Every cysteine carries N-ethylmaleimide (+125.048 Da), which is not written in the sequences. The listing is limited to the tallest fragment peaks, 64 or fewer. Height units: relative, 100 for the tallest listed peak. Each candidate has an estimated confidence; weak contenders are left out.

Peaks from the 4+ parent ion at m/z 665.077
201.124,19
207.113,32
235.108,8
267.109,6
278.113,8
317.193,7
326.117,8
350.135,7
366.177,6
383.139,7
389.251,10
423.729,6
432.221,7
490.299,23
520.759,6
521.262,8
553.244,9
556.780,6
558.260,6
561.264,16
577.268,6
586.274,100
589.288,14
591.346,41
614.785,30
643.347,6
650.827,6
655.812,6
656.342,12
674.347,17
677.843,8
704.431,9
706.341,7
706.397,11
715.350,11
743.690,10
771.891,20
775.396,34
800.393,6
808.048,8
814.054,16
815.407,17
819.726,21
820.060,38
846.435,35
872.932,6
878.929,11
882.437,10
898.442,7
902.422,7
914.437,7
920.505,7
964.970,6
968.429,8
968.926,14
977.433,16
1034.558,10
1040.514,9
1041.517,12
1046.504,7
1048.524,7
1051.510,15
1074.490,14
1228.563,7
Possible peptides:
#1 SLVEHYANNSLEEHNDTLTTTLR | secure, 99%
Modifications: none; Bond coverage: 15 of 22; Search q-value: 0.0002; From protein: LD42724p (Pi3K21B, O18683); Location: 405-427; Organism: Drosophila melanogaster; Stretches of unproven order: S1-L2, V3-E4, E13-N15, D16-T17, T21-R23
Peaks accounted for: 201.124: b2, 366.177: int(VEH), 389.251: y3, 490.299: y4, 558.260: b10++, 591.346: y5, 650.827: y11++, 704.431: y6, 706.341: y12-H2O++, 715.350: y12++, 743.690: y19+++, 771.891: y13++, 800.393: b7, 815.407: y14++, 819.726: y21+++, 820.060: y21+++ isotope, 914.437: b8, 920.505: y8, 964.970: y17++, 968.429: b17-H2O++, 968.926: b17-NH3++, 977.433: b17++, 1046.504: y18++

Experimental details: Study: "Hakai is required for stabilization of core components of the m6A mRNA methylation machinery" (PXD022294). The origin of the sample is Drosophila melanogaster. Sample details: strain: S2R+; material: cells; silac mix: Hakai knockdown (heavy) vs lacZ control knockdown (light), forward. Proteins were proteolysed with trypsin. Mass spectrometer: Q Exactive Plus. Fragmentation method: HCD.